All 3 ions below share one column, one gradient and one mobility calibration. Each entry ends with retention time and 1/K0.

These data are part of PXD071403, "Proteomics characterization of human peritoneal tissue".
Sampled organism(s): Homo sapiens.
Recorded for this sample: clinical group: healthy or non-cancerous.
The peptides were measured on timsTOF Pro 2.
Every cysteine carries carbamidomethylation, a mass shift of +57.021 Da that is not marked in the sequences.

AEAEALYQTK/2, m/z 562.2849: 16.7 min, 1/K0 0.861
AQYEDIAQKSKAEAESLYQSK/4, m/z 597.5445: 47.6 min, 1/K0 0.835
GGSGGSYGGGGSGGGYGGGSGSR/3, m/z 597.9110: 7.7 min, 1/K0 0.843